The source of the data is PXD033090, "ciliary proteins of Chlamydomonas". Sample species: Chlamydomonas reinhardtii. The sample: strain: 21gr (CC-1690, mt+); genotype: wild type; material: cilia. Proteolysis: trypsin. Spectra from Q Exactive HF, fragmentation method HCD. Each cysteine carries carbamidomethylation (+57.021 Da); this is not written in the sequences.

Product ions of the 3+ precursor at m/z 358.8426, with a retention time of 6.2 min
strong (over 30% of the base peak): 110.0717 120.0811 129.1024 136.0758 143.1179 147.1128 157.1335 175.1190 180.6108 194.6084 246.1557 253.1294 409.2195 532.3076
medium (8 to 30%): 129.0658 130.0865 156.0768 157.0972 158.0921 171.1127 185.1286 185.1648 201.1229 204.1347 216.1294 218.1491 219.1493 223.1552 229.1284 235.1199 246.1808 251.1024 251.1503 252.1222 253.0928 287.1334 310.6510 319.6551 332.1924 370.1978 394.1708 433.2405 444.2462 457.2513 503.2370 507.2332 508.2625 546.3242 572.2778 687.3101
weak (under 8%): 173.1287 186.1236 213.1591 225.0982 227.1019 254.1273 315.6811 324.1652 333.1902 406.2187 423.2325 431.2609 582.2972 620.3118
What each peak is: 175.1190 y1, 246.1557 y2, 409.2195 y3, 572.2778 y4, 687.3101 y5, 251.1503 b2, 194.6084 b3(2+), 503.2370 b4, 252.1222 b4(2+), 158.0921 y1-17, 229.1284 y2-17, 370.1978 b3-18, 223.1552 a2, 110.0717 Imm-H, 136.0758 Imm-Y
Peptide call: HIHDYYAR (99%)
Modifications: none
Calculated mass: 1073.5043 Da
Error: +1.6 ppm
Explained intensity: 36%
Bond coverage: 6 of 7
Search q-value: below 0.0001
Protein's organism: Chlamydomonas reinhardtii
Neutral mass: 1073.506 Da
Residues whose order the peaks leave open: H1-I2